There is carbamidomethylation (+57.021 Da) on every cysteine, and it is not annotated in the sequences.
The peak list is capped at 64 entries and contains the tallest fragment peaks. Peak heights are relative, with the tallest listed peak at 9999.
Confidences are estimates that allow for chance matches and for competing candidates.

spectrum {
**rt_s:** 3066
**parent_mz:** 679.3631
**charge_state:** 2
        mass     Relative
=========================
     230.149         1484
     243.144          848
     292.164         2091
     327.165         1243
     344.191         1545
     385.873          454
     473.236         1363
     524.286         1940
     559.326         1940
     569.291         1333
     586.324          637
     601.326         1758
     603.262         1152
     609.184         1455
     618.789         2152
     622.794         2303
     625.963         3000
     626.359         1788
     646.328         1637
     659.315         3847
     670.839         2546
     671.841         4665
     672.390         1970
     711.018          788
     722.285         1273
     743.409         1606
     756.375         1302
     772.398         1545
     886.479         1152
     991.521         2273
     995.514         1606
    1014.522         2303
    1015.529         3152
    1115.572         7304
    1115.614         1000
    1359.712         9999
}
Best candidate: NKTEILSSFYR
Probability: 99%
Modified residues: none
Chemical formula: C61H96N16O19
Calculated monoisotopic mass: 1356.7038 Da
Precursor mass error: +5.8 ppm
Explained intensity: 31%
Neutral mass: 1356.712 Da
Order not fixed by the main ion series: N1-K2, S7-R11
Fragment ions:
mz,ion
1115.572,y9
659.315,y5
670.839,prec-NH3++
1014.522,y8
344.191,b3
772.398,y6
473.236,b4
569.291,b5-NH3
327.165,b3-NH3
243.144,b2
586.324,b5

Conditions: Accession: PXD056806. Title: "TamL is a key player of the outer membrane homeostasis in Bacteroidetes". The biological material was derived from Flavobacterium johnsoniae. Proteolysis was carried out with trypsin. MS/MS acquired on timsTOF Pro.